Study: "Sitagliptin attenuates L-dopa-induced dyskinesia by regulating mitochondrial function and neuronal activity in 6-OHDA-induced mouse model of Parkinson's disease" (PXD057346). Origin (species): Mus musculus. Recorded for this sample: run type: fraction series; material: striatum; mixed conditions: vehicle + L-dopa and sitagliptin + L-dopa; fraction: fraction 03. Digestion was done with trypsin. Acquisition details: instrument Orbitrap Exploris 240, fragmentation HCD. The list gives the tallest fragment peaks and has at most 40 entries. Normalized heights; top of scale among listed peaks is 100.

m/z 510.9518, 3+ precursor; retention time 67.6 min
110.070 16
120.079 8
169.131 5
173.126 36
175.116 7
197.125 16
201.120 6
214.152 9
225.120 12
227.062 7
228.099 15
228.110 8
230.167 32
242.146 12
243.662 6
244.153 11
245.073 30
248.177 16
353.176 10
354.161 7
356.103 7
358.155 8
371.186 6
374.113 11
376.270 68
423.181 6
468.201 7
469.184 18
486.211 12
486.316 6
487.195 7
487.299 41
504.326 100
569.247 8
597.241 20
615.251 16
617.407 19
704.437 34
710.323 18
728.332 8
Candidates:
1. QLEDELVSLQK[TMT6plex] - 0.99
Theoretical neutral mass: 1529.8504 Da; Error: -11.0 ppm; Protein match: Tropomyosin alpha-1 chain (Tpm1, P58771); Organism: Mus musculus; Residues the ladder does not order: Q1-L2
Interpreted peaks: 173.126 int SL-CO, 201.120 int SL, 214.152 a2, 225.120 b2-NH3, 227.062 int ED-H2O, 230.167 whole tag, 242.146 b2, 244.153 y2-NH3(2+), 245.073 int ED, 353.176 b3-H2O, 354.161 b3-NH3, 356.103 int EDE-H2O, 358.155 int LED, 371.186 b3, 374.113 int EDE, 376.270 y1, 468.201 b4-H2O, 469.184 b4-NH3, 486.211 b4, 486.316 y2-H2O, 487.195 int LEDE, 487.299 y2-NH3, 504.326 y2, 597.241 b5-H2O, 615.251 b5, 617.407 y3, 704.437 y4, 710.323 b6-H2O, 728.332 b6